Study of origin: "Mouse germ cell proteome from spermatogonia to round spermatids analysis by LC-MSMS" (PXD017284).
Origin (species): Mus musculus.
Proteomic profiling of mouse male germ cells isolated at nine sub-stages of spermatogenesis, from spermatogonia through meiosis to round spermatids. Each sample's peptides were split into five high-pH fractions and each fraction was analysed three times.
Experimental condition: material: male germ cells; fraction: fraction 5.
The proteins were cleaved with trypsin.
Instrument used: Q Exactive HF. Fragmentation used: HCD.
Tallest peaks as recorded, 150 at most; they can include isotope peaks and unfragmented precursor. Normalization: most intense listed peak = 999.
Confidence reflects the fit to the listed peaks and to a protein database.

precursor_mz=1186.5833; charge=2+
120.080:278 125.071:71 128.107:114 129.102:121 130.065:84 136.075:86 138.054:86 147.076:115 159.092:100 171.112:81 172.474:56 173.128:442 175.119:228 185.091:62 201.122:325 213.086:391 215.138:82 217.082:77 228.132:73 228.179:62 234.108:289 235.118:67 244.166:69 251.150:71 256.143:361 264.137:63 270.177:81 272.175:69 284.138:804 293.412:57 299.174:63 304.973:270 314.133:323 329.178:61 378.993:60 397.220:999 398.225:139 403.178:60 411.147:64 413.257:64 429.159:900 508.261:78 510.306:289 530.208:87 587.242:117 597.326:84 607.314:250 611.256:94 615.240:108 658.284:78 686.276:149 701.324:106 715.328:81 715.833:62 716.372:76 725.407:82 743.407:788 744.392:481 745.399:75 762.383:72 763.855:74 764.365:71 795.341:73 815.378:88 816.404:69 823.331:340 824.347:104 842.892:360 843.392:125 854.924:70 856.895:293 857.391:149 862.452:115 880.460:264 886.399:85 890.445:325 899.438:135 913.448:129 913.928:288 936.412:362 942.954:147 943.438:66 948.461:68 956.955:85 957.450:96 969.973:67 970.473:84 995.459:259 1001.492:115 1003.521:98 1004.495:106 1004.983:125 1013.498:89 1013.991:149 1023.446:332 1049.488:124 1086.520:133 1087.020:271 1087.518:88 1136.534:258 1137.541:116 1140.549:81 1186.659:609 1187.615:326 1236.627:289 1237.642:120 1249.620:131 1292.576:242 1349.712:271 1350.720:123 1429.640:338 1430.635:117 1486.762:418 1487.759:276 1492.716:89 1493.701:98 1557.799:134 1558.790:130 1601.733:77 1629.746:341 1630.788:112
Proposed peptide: VTPDTDWAHLLQDHPWLLSQ
Estimated probability: 99%
Modified residues: none
Formula: C109H158N28O32
Precursor mass error: -3.2 ppm
Bond coverage: 12 of 19
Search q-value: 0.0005
Species: Mus musculus
Measured neutral mass: 2371.152 Da
Labelled peaks:
y1: 147.076
imm W: 159.092
a2: 173.128
b2: 201.122
y2-NH3: 217.082
y2: 234.108
a3: 270.177
int(TPD): 314.133
y3-H2O: 329.178
int(PWL): 397.220
int(PWL) 13C: 398.225
int(PDTD): 429.159
int(WAHL): 508.261
int(PWLL): 510.306
b6-H2O: 611.256
int(PDTDW): 615.240
int(PDTDWA): 686.276
y6-H2O: 725.407
y6: 743.407
b14 2+: 815.378
y7-H2O: 862.452
y7: 880.460
b8: 886.399
b16 2+: 956.955
b16 2+ 13C: 957.450
a9: 995.459
b17-H2O 2+: 1004.495
b17-NH3 2+: 1004.983
b17 2+: 1013.498
b17 2+ 13C: 1013.991
b9: 1023.446
y18 2+: 1086.520
y18 2+ 13C: 1087.020
y18 2+ 13C2: 1087.518
b10: 1136.534
b10 13C: 1137.541
y10: 1236.627
b11: 1249.620
y11: 1349.712
y11 13C: 1350.720
y12: 1486.762
y12 13C: 1487.759
b13: 1492.716
y13: 1557.799
y13 13C: 1558.790
b14: 1629.746